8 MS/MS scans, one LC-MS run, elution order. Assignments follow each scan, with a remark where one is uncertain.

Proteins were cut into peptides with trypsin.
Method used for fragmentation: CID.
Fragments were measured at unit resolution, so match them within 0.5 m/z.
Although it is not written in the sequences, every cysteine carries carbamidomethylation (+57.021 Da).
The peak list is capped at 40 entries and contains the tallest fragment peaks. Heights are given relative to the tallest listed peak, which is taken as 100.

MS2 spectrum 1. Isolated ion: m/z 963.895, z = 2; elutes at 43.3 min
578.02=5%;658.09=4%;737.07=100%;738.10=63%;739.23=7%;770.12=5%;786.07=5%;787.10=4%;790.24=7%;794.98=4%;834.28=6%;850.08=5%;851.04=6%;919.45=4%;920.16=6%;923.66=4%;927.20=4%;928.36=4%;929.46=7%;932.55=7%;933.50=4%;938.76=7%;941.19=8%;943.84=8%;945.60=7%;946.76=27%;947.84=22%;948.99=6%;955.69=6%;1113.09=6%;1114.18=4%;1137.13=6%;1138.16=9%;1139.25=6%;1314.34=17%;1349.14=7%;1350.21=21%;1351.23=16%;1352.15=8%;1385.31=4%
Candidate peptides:
1. TCSQTPDPNMCESMLR | tentative, 60%
2. none of these | tentative, 40%
Annotated peaks:
578.02=5% "b5";658.09=4% "b6-NH3";737.07=100% "unknown";738.10=63% "unknown";739.23=7% "unknown";770.12=5% "unknown";786.07=5% "unknown";787.10=4% "unknown";790.24=7% "unknown";794.98=4% "y6";834.28=6% "unknown";850.08=5% "unknown";851.04=6% "unknown";919.45=4% "unknown";920.16=6% "unknown";923.66=4% "unknown";927.20=4% "unknown";928.36=4% "unknown";929.46=7% "unknown";932.55=7% "unknown";933.50=4% "unknown";938.76=7% "unknown";941.19=8% "unknown";943.84=8% "unknown";945.60=7% "unknown";946.76=27% "unknown";947.84=22% "unknown";948.99=6% "unknown";955.69=6% "unknown";1113.09=6% "unknown";1114.18=4% "unknown";1137.13=6% "y9";1138.16=9% "unknown";1139.25=6% "unknown";1314.34=17% "unknown";1349.14=7% "unknown";1350.21=21% "unknown";1351.23=16% "unknown";1352.15=8% "unknown";1385.31=4% "unknown"

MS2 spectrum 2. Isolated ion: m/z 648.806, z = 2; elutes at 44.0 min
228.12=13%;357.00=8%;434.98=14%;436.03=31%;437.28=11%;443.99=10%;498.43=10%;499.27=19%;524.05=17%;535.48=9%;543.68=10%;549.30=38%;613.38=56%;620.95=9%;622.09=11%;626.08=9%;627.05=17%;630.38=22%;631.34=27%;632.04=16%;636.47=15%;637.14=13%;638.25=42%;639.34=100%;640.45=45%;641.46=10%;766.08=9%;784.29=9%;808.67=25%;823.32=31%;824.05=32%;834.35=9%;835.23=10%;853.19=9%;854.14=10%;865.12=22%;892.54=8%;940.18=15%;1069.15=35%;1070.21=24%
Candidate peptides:
1. NIESSELDFSR | confident, 99%
Modified residues: none
Theoretical neutral mass: 1295.5994 Da
Annotated peaks:
228.12=13% "b2";357.00=8% "b3";434.98=14% "unknown";436.03=31% "unknown";437.28=11% "unknown";443.99=10% "b4";498.43=10% "unknown";499.27=19% "unknown";524.05=17% "y4";535.48=9% "unknown";543.68=10% "unknown";549.30=38% "unknown";613.38=56% "unknown";620.95=9% "unknown";622.09=11% "unknown";626.08=9% "unknown";627.05=17% "unknown";630.38=22% "unknown";631.34=27% "unknown";632.04=16% "unknown";636.47=15% "unknown";637.14=13% "y5";638.25=42% "unknown";639.34=100% "parent-H2O 2+";640.45=45% "unknown";641.46=10% "unknown";766.08=9% "y6";784.29=9% "unknown";808.67=25% "unknown";823.32=31% "unknown";824.05=32% "unknown";834.35=9% "unknown";835.23=10% "y7-H2O";853.19=9% "y7";854.14=10% "unknown";865.12=22% "unknown";892.54=8% "unknown";940.18=15% "y8";1069.15=35% "y9";1070.21=24% "y9 iso1"

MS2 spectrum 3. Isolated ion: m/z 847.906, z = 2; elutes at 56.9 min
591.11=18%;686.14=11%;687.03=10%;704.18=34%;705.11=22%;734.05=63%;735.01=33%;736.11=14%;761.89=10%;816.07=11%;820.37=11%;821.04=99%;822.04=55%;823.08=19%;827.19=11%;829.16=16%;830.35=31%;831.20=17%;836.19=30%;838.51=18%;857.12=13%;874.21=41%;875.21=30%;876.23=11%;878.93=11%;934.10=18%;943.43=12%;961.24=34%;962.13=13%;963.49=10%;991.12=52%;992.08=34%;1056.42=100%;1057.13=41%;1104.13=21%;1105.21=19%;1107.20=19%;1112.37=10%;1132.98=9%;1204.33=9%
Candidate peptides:
1. FDTQVLGLSPEDAM[Oxidation]R | fairly confident, 90%
Modified residues: oxidation on M14
Theoretical neutral mass: 1693.7981 Da
Annotated peaks:
591.11=18% "b5";686.14=11% "b6-H2O";687.03=10% "unknown";704.18=34% "b6";705.11=22% "unknown";734.05=63% "y6";735.01=33% "y6 iso1";736.11=14% "unknown";761.89=10% "unknown";816.07=11% "unknown";820.37=11% "unknown";821.04=99% "y7";822.04=55% "y7 iso1";823.08=19% "unknown";827.19=11% "unknown";829.16=16% "unknown";830.35=31% "unknown";831.20=17% "unknown";836.19=30% "unknown";838.51=18% "parent-H2O 2+";857.12=13% "b8-NH3";874.21=41% "b8";875.21=30% "unknown";876.23=11% "unknown";878.93=11% "unknown";934.10=18% "y8";943.43=12% "unknown";961.24=34% "b9";962.13=13% "b9 iso1";963.49=10% "unknown";991.12=52% "y9";992.08=34% "y9 iso1";1056.42=100% "unknown";1057.13=41% "unknown";1104.13=21% "y10";1105.21=19% "y10 iso1";1107.20=19% "unknown";1112.37=10% "unknown";1132.98=9% "unknown";1204.33=9% "unknown"

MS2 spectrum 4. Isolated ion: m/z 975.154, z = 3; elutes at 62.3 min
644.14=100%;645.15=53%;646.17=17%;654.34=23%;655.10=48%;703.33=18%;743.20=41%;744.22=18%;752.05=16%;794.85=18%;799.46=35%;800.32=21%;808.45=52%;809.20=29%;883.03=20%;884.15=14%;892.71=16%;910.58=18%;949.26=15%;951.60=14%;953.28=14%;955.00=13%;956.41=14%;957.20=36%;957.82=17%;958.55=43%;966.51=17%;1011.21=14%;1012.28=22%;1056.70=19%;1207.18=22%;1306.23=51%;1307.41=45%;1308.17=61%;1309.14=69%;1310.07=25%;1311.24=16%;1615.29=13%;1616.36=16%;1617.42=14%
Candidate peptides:
1. VPIPPAHIYAINDTLPAEGAAEDYETR | fairly confident, 90%
Modified residues: none
Theoretical neutral mass: 2922.4400 Da
Annotated peaks:
644.14=100% "b12 2+";645.15=53% "unknown";646.17=17% "unknown";654.34=23% "unknown";655.10=48% "y12 2+";703.33=18% "unknown";743.20=41% "unknown";744.22=18% "unknown";752.05=16% "b14 2+";794.85=18% "unknown";799.46=35% "b15-H2O 2+";800.32=21% "unknown";808.45=52% "b15 2+";809.20=29% "unknown";883.03=20% "unknown";884.15=14% "unknown";892.71=16% "b17 2+";910.58=18% "unknown";949.26=15% "unknown";951.60=14% "unknown";953.28=14% "unknown";955.00=13% "unknown";956.41=14% "unknown";957.20=36% "b18 2+";957.82=17% "unknown";958.55=43% "unknown";966.51=17% "unknown";1011.21=14% "y9";1012.28=22% "b20-H2O 2+";1056.70=19% "b21 2+";1207.18=22% "unknown";1306.23=51% "unknown";1307.41=45% "unknown";1308.17=61% "unknown";1309.14=69% "unknown";1310.07=25% "unknown";1311.24=16% "unknown";1615.29=13% "unknown";1616.36=16% "unknown";1617.42=14% "unknown"

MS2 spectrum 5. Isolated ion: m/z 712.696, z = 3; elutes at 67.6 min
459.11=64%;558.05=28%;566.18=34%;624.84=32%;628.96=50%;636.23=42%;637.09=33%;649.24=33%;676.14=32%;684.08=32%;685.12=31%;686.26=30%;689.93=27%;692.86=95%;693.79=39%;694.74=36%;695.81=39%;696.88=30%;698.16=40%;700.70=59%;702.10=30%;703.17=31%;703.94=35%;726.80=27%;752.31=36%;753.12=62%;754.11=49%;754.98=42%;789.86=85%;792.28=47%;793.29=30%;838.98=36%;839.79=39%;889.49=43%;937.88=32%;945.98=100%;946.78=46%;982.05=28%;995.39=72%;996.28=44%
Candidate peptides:
1. SSAPVELTEAETEYAVNVVK | fairly confident, 90%
Modified residues: none
Theoretical neutral mass: 2135.0634 Da
Annotated peaks:
459.11=64% "y4";558.05=28% "y5 or b11 2+";566.18=34% "unknown";624.84=32% "unknown";628.96=50% "unknown";636.23=42% "unknown";637.09=33% "unknown";649.24=33% "unknown";676.14=32% "y12 2+";684.08=32% "b7";685.12=31% "unknown";686.26=30% "unknown";689.93=27% "unknown";692.86=95% "unknown";693.79=39% "unknown";694.74=36% "unknown";695.81=39% "unknown";696.88=30% "unknown";698.16=40% "unknown";700.70=59% "unknown";702.10=30% "unknown";703.17=31% "unknown";703.94=35% "unknown";726.80=27% "y13 2+";752.31=36% "unknown";753.12=62% "unknown";754.11=49% "unknown";754.98=42% "unknown";789.86=85% "b15 2+";792.28=47% "y7";793.29=30% "y7 iso1";838.98=36% "unknown";839.79=39% "unknown";889.49=43% "unknown";937.88=32% "unknown";945.98=100% "y17 2+ or b18 2+";946.78=46% "unknown";982.05=28% "unknown";995.39=72% "b19 2+";996.28=44% "unknown"

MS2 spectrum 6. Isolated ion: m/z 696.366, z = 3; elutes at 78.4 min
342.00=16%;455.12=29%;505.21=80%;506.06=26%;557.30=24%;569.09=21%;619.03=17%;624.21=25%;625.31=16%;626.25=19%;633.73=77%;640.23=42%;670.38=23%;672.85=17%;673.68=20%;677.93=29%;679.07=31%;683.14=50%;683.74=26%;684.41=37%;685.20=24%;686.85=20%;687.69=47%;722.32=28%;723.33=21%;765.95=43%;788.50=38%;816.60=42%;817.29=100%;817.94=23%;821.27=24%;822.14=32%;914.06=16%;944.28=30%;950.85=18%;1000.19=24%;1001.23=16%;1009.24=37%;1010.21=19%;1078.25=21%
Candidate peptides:
1. LDLIGPIVEQPEYNMLSR | fairly confident, 90%
Modified residues: none
Theoretical neutral mass: 2086.0769 Da
Annotated peaks:
342.00=16% "b3";455.12=29% "b4";505.21=80% "y8 2+";506.06=26% "unknown";557.30=24% "unknown";569.09=21% "y9 2+";619.03=17% "unknown";624.21=25% "unknown";625.31=16% "unknown";626.25=19% "unknown";633.73=77% "y10 2+";640.23=42% "unknown";670.38=23% "unknown";672.85=17% "unknown";673.68=20% "unknown";677.93=29% "unknown";679.07=31% "unknown";683.14=50% "y11 2+";683.74=26% "unknown";684.41=37% "unknown";685.20=24% "unknown";686.85=20% "unknown";687.69=47% "unknown";722.32=28% "b7";723.33=21% "unknown";765.95=43% "unknown";788.50=38% "y13 2+";816.60=42% "unknown";817.29=100% "y14 2+";817.94=23% "unknown";821.27=24% "b8";822.14=32% "unknown";914.06=16% "unknown";944.28=30% "unknown";950.85=18% "unknown";1000.19=24% "unknown";1001.23=16% "unknown";1009.24=37% "y8";1010.21=19% "y8 iso1";1078.25=21% "b10"

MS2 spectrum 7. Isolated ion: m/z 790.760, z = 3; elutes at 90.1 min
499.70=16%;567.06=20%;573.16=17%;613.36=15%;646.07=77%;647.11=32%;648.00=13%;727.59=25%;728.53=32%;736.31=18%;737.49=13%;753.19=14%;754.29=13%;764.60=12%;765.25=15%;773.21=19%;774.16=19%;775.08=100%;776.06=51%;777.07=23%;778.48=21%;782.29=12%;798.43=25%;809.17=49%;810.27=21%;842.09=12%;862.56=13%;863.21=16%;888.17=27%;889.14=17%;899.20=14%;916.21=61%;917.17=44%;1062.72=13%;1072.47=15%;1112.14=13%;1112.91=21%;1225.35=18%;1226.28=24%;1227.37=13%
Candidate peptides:
1. LLLGENLYPLVEQLEPEMAAK | fairly confident, 90%
Modified residues: none
Theoretical neutral mass: 2369.2552 Da
Annotated peaks:
499.70=16% "unknown";567.06=20% "unknown";573.16=17% "y10 2+";613.36=15% "b11 2+";646.07=77% "y6";647.11=32% "y6 iso1";648.00=13% "unknown";727.59=25% "y13 2+";728.53=32% "unknown";736.31=18% "unknown";737.49=13% "unknown";753.19=14% "b7";754.29=13% "unknown";764.60=12% "unknown";765.25=15% "unknown";773.21=19% "unknown";774.16=19% "unknown";775.08=100% "y7";776.06=51% "y7 iso1";777.07=23% "unknown";778.48=21% "unknown";782.29=12% "unknown";798.43=25% "b14 2+";809.17=49% "y14 2+";810.27=21% "unknown";842.09=12% "unknown";862.56=13% "unknown";863.21=16% "b15 2+";888.17=27% "y8";889.14=17% "y8 iso1";899.20=14% "unknown";916.21=61% "b8";917.17=44% "b8 iso1";1062.72=13% "unknown";1072.47=15% "y19 2+";1112.14=13% "unknown";1112.91=21% "unknown";1225.35=18% "b11";1226.28=24% "unknown";1227.37=13% "unknown"

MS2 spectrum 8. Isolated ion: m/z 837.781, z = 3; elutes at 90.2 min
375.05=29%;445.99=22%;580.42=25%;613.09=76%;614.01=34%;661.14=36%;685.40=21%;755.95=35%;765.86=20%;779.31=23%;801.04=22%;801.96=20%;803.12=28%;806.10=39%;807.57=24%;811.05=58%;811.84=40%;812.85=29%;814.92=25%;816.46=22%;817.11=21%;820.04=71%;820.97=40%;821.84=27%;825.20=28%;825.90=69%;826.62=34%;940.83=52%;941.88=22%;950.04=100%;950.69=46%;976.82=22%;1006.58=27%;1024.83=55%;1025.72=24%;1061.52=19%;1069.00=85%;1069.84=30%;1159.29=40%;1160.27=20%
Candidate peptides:
1. LEQELPWNLGATPAAFLTLANNK | tentative, 60%
2. none of these | tentative, 40%
Annotated peaks:
375.05=29% "y3";445.99=22% "y4";580.42=25% "y11 2+";613.09=76% "b5";614.01=34% "b5 iso1";661.14=36% "unknown";685.40=21% "unknown";755.95=35% "unknown";765.86=20% "unknown";779.31=23% "unknown";801.04=22% "unknown";801.96=20% "unknown";803.12=28% "unknown";806.10=39% "unknown";807.57=24% "unknown";811.05=58% "unknown";811.84=40% "unknown";812.85=29% "unknown";814.92=25% "unknown";816.46=22% "unknown";817.11=21% "unknown";820.04=71% "unknown";820.97=40% "unknown";821.84=27% "unknown";825.20=28% "unknown";825.90=69% "unknown";826.62=34% "unknown";940.83=52% "unknown";941.88=22% "unknown";950.04=100% "y18 2+";950.69=46% "unknown";976.82=22% "b18 2+";1006.58=27% "y19 2+";1024.83=55% "unknown";1025.72=24% "unknown";1061.52=19% "unknown";1069.00=85% "b20 2+";1069.84=30% "unknown";1159.29=40% "y11";1160.27=20% "y11 iso1"